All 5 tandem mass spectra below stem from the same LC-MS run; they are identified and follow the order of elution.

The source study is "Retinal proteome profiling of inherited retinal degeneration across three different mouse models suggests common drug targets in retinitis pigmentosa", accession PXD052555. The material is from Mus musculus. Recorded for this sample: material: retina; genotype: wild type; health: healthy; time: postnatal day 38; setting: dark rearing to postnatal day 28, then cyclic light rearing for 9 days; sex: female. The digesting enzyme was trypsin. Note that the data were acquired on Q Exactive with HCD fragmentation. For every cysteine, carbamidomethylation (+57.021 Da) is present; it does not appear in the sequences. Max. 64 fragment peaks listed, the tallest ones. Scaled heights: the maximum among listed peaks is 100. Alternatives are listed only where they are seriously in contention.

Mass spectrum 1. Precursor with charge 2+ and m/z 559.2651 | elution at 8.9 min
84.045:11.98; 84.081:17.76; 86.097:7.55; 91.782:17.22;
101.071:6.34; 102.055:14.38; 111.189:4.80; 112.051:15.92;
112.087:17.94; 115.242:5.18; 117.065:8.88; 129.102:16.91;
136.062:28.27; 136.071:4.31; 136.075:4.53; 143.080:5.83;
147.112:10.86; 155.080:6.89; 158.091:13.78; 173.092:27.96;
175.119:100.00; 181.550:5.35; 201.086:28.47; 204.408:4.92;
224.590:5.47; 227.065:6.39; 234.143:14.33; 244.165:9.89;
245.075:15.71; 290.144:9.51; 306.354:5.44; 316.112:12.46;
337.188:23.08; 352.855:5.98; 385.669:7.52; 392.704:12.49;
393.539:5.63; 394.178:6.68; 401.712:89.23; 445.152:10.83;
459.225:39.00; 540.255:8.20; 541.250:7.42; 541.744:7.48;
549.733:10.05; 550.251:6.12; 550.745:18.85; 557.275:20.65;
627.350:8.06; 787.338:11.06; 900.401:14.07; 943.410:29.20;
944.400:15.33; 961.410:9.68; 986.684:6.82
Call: AEDEVQRDR, 95%
Elemental formula: C43H72N16O19
Peak annotations: 84.045 immonium E-H2O, 101.071 immonium Q, 102.055 immonium E, 112.087 immonium R-NH3, 158.091 y1-NH3, 173.092 a2, 175.119 y1, 201.086 b2, 227.065 int ED-H2O, 245.075 int ED, 290.144 y2, 316.112 b3, 337.188 y5²⁺, 392.704 y6-H2O²⁺, 401.712 y6²⁺, 445.152 b4, 459.225 y7²⁺, 550.251 p-H2O²⁺, 550.745 p-NH3²⁺, 557.275 y4-NH3, 900.401 y7-NH3, 943.410 b8

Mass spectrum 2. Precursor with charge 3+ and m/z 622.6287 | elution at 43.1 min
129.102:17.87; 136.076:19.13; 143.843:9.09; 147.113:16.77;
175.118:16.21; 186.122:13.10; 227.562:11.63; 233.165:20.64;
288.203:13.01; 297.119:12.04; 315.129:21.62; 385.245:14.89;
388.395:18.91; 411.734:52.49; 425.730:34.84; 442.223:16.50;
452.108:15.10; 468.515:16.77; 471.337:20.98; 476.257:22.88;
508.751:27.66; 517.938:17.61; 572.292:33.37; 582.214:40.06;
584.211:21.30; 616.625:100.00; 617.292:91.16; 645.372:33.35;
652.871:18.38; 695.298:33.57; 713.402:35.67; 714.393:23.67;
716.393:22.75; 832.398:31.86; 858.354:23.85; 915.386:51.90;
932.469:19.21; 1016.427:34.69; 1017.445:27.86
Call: VSRELAGHTGYLSCCR, 90%
Elemental formula: C76H124N26O25S2 | Source protein: Guanine nucleotide-binding protein G(I)/G(S)/G(T) subunit beta-1 (Gnb1, P62874) | Residues: 135-150
Peak annotations: 136.076 immonium Y, 175.118 y1, 425.730 b8²⁺, 476.257 b9²⁺, 582.214 y4, 616.625 p-H2O³⁺, 695.298 y5, 713.402 b7, 858.354 y6, 915.386 y7, 1016.427 y8

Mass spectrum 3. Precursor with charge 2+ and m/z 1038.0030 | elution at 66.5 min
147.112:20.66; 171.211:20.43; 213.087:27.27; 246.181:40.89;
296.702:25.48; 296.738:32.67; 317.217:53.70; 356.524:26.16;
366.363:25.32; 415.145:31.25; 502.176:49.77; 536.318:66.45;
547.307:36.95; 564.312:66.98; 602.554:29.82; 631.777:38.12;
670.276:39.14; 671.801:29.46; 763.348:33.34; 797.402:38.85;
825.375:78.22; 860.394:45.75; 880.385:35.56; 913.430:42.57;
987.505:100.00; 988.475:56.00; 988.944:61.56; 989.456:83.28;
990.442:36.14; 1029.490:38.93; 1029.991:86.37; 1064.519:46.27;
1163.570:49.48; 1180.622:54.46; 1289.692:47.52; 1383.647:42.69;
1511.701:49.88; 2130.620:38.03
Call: LLEAHEEQNVDSYTEAVK, 99%
Elemental formula: C89H139N23O34 | Source protein: Alpha-soluble NSF attachment protein (Napa, Q9DB05) | Residues: 247-264
Peak annotations: 147.112 y1, 246.181 y2, 317.217 y3, 536.318 a5, 547.307 y5, 564.312 b5, 797.402 y7, 860.394 y15²⁺, 1029.490 p-NH3²⁺, 1029.991 p-NH3²⁺ 13C, 1163.570 b10

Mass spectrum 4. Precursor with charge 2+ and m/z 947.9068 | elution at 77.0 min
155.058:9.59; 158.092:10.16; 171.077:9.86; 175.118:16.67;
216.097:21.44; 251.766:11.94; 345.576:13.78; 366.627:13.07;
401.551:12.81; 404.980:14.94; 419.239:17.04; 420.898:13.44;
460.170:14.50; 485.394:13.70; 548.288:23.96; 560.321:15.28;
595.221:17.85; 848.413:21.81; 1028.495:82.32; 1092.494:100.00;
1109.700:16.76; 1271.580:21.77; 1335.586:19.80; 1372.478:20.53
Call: NTSEQDQPM[+15.9949]GGWEMIR, 90%
Elemental formula: C77H119N23O29S2 | Source protein: Lamin-B1 (Lmnb1, P14733) | Residues: 459-474
Peak annotations: 158.092 y1-NH3, 175.118 y1, 216.097 b2, 419.239 y3, 548.288 y4, 848.413 y7, 1028.495 y9-CH4SO, 1092.494 y9, 1271.580 y11-CH4SO, 1335.586 y11

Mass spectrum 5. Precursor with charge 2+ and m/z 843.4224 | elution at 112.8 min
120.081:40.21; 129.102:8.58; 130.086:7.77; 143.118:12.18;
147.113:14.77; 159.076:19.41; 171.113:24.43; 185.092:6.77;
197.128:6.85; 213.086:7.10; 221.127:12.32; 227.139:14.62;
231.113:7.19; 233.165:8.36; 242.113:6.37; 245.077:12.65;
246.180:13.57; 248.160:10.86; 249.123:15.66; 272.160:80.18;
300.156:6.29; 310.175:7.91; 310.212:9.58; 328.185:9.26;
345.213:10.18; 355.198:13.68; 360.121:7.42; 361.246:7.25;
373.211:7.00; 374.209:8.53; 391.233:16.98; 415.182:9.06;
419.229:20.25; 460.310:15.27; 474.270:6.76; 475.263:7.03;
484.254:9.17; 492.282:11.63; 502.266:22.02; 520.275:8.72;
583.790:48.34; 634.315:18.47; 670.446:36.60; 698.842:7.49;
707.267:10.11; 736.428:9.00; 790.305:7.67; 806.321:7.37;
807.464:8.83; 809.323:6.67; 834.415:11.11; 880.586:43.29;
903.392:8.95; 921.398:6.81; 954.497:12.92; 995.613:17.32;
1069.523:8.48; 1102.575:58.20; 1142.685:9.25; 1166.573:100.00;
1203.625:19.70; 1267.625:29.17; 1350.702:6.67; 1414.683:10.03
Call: TGLFTPDM[+15.9949]AFETIVK, 90%
Elemental formula: C77H120N16O24S | Source protein: Dynamin-1 (Dnm1, P39053) | Residues: 400-414
Peak annotations: 120.081 immonium F, 129.102 y1-H2O, 130.086 y1-NH3, 147.113 y1, 159.076 b2, 185.092 int PD-CO, 213.086 int PD, 221.127 int FT-CO, 231.113 int FT-H2O, 246.180 y2, 249.123 int FT, 272.160 b3, 360.121 int PDM[+15.9949], 391.233 a4, 419.229 b4, 460.310 y4, 492.282 a5, 502.266 b5-H2O, 520.275 b5, 583.790 y10²⁺, 634.315 y11²⁺, 698.842 y12-H2O²⁺, 707.267 int PDM[+15.9949]AFE, 736.428 y6, 807.464 y7, 834.415 p-H2O²⁺, 954.497 y8, 1069.523 y9, 1102.575 y10-CH4SO, 1166.573 y10, 1203.625 y11-CH4SO, 1267.625 y11, 1414.683 y12
Looks chimeric with: VAEDEFDPIPVLITK [z=2] - 171.113 b2, 248.160 y2, 300.156 b3, 361.246 y3, 415.182 b4, 670.446 y6, 806.321 b7, 880.586 y8, 995.613 y9, 1142.685 y10